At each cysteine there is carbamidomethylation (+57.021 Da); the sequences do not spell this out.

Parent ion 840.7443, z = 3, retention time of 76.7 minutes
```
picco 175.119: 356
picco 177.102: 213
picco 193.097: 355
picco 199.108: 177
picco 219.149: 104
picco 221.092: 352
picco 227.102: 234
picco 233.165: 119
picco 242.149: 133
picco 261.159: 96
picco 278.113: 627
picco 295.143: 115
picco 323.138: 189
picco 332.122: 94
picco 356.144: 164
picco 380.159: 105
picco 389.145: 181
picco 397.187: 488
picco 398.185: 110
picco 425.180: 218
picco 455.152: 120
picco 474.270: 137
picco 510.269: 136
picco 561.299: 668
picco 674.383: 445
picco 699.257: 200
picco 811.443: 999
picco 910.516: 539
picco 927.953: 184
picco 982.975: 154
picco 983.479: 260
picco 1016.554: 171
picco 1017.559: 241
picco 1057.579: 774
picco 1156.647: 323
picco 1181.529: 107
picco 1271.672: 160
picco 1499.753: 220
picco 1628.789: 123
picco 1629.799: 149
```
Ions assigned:
m/z 175.119: y1 +R
m/z 474.270: y4 +AVE
m/z 561.299: y5 +S
m/z 674.383: y6 +I
m/z 811.443: y7 +H
m/z 910.516: y8 +V
m/z 1057.579: y9 +F
m/z 1156.647: y10 +V
m/z 1271.672: y11 +D
m/z 1499.753: y14 +GGN
m/z 1628.789: y15 +E
m/z 927.953: y17++ +PE
m/z 221.092: b2 +GY
m/z 278.113: b3 +G
m/z 425.180: b4 +F
m/z 982.975: y18-H2O++
m/z 193.097: a2
m/z 397.187: a4
m/z 199.108: int PE-CO
m/z 227.102: int PE
m/z 233.165: int FI-CO
m/z 242.149: int IQ
m/z 261.159: int FI
m/z 356.144: int PEE
m/z 983.479: y18-H2O++ isotope
m/z 1629.799: y15 isotope
Best candidate: GYGFIQPEEGGNDVFVHISAVER (confidence 99%)
Cleavages seen: 15 of 22 | Protein: Cold-shock DNA-binding protein family (SAMN04488557_2673, A0A1I7NPY7) | Location: 14-36 | Neutral mass: 2519.211 Da | Order not shown by the fragments: G1-Y2, I5-Q6, P7-E8, G10-N12, A20-E22

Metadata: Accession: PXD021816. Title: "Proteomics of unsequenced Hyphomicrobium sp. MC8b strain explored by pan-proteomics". Sample from Hyphomicrobium sp. MC8b. Recorded for this sample: strain: MC8b; material: cells; medium: mineral minimal medium; time: exponential phase; genome: PRJEB40967. The proteins had been digested by trypsin. The experiment used Q Exactive HF as its mass spectrometer.